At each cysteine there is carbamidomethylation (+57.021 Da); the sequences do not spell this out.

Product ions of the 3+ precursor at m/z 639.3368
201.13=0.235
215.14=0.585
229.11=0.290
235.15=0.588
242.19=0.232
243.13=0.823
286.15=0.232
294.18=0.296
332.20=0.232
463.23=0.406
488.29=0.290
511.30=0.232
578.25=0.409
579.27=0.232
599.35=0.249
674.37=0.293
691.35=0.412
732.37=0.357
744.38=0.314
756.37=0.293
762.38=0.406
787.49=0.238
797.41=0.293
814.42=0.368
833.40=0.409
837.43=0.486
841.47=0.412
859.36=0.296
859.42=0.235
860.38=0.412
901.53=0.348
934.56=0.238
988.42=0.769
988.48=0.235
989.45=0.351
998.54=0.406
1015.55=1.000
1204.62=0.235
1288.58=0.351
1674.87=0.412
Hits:
1. LELDLKELEAAIDMANK [good]
Modifications: none | Molecular formula: C83H142N20O29S | Precursor mass error: -4.5 ppm | Backbone bonds with an ion: 7 of 16 | Residues whose order the peaks leave open: L1-E2, L3-E7, L8-A10, A15-K17
Peaks accounted for:
201.13=0.235 "n/a"
215.14=0.585 "a2"
229.11=0.290 "n/a"
235.15=0.588 "n/a"
242.19=0.232 "n/a"
243.13=0.823 "b2"
286.15=0.232 "n/a"
294.18=0.296 "n/a"
332.20=0.232 "y3"
463.23=0.406 "y4"
488.29=0.290 "n/a"
511.30=0.232 "n/a"
578.25=0.409 "y5"
579.27=0.232 "n/a"
599.35=0.249 "n/a"
674.37=0.293 "n/a"
691.35=0.412 "y6"
732.37=0.357 "n/a"
744.38=0.314 "y7-H2O"
756.37=0.293 "n/a"
762.38=0.406 "y7"
787.49=0.238 "n/a"
797.41=0.293 "n/a"
814.42=0.368 "n/a"
833.40=0.409 "n/a"
837.43=0.486 "y15++"
841.47=0.412 "b7"
859.36=0.296 "n/a"
859.42=0.235 "n/a"
860.38=0.412 "n/a"
901.53=0.348 "n/a"
934.56=0.238 "n/a"
988.42=0.769 "n/a"
988.48=0.235 "n/a"
989.45=0.351 "n/a"
998.54=0.406 "n/a"
1015.55=1.000 "n/a"
1204.62=0.235 "n/a"
1288.58=0.351 "n/a"
1674.87=0.412 "n/a"

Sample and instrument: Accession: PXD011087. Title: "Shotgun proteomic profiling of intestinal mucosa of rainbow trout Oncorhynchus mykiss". Sample origin: Oncorhynchus mykiss. The sample: material: posterior intestinal mucosa; treatment: mock exposure (sterile tryptic soya broth); time: 3 days post exposure; extract: FASP tryptic digest. Proteins were digested with trypsin. Data acquired on TripleTOF 5600.